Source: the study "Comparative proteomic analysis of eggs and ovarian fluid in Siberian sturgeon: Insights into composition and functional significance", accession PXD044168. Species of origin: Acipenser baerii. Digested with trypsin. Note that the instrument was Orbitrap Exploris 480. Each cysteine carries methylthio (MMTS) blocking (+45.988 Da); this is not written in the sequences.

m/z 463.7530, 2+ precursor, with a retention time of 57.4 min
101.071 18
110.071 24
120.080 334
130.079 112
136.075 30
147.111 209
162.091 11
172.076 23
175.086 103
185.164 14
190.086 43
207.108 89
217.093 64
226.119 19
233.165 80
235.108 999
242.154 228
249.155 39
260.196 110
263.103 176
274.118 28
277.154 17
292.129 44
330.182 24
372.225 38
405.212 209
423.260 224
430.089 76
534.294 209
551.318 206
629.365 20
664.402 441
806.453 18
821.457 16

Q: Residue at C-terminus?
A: It is lysine (K).

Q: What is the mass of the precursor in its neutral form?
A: The value is 925.491 Da, the product of (m/z − 1.00728) and 2.

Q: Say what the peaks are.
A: 101.071 = imm Q, 120.080 = imm F, 136.075 = imm Y, 147.111 = y1, 235.108 = a2, 260.196 = y2, 263.103 = b2, 277.154 = int. YL, 292.129 = int. QY, 405.212 = int. IQY, 423.260 = y3, 534.294 = y4-NH3, 551.318 = y4, 664.402 = y5

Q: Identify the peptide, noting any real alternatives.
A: DFIQYLK (firm, 99%)

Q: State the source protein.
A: Protein disulfide-isomerase (EOD39_21347, A0A444USX7, Acipenser ruthenus), residues 777 to 783; it is shared, with other genes numbering 2.

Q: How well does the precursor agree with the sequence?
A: We calculate m/z 463.7527, so the error is +0.6 ppm.

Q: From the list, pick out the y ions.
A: y1, y2, y3, y4 and y5.